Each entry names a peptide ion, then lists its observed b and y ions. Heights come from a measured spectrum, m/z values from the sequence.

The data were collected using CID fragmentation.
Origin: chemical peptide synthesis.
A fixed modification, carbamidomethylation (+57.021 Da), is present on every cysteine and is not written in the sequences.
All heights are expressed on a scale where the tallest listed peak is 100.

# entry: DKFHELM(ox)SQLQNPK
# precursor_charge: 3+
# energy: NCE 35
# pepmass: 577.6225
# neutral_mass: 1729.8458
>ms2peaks
179.608:1 y3^2
196.102:1 b3^2
244.129:8 b2
244.166:8 y2
264.632:1 b4^2
300.179:1 y5^2
358.208:10 y3
364.208:2 y6^2
385.695:5 b6^2
391.198:3 b3
407.725:3 y7^2
459.213:21 b7^2
481.242:7 y8^2
486.267:33 y4
502.729:100 b8^2
528.257:16 b4
537.784:9 y9^2
566.758:59 b9^2
599.351:35 y5
602.306:2 y10^2
623.300:14 b10^2
657.299:9 b5
670.835:15 y11^2
687.330:9 b11^2
727.410:16 y6
744.351:41 b12^2
744.369:41 y12^2
770.383:8 b6
792.877:3 b13^2
808.417:1 y13^2
814.442:26 y7
917.419:4 b7
961.477:4 y8
1004.451:1 b8
1074.561:1 y9
1132.509:1 b9
1203.604:1 y10
1245.593:1 b10

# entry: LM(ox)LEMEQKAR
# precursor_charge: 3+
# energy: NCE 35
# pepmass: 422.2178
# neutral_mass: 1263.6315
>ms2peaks
175.119:3 y1
187.629:1 y3^2
246.156:5 y2
251.658:4 y4^2
261.127:14 b2
316.180:1 y5^2
374.211:6 b3
374.251:6 y3
381.700:15 y6^2
446.221:14 y7^2
502.763:100 y8^2
503.253:77 b4
545.767:1 b9^2
576.281:47 y9^2
631.352:1 y5
634.294:1 b5
762.393:2 y6
763.336:3 b6
891.395:1 b7
891.435:1 y7
1019.490:1 b8

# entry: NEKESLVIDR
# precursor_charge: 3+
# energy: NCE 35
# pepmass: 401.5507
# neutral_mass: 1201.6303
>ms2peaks
175.119:61 y1
186.598:1 b3^2
202.119:25 y3^2
244.093:8 b2
251.653:84 y4^2
290.146:42 y2
294.635:2 b5^2
308.195:8 y5^2
351.177:67 b6^2
372.188:3 b3
403.230:4 y3
416.232:3 y7^2
457.253:12 b8^2
480.280:37 y8^2
501.230:4 b4
502.298:91 y4
514.767:7 b9^2
544.801:12 y9^2
588.262:7 b5
615.382:2 y5
701.346:100 b6
702.414:34 y6
800.415:18 b7

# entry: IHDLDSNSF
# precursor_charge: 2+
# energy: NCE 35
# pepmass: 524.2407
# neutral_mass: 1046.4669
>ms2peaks
166.086:35 y1
240.134:1 b4^2
251.150:6 b2
253.118:27 y2
341.164:1 b6^2
366.177:3 b3
367.161:6 y3
398.185:2 b7^2
441.701:87 b8^2
454.193:12 y4
479.261:13 b4
569.220:5 y5
594.288:22 b5
681.320:11 b6
682.304:5 y6
795.363:50 b7
797.331:3 y7
882.395:100 b8
934.390:1 y8

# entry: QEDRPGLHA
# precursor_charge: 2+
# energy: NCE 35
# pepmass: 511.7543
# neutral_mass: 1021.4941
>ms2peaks
199.113:1 y4^2
227.114:17 y2
258.108:4 b2
265.122:1 b4^2
325.690:10 y6^2
340.198:3 y3
342.159:1 b6^2
373.135:6 b3
383.204:17 y7^2
397.219:4 y4
398.701:2 b7^2
447.725:5 y8^2
467.230:100 b8^2
494.272:79 y5
529.237:7 b4
626.289:1 b5
650.373:16 y6
683.311:1 b6
765.400:14 y7
796.395:19 b7
894.443:2 y8
933.454:1 b8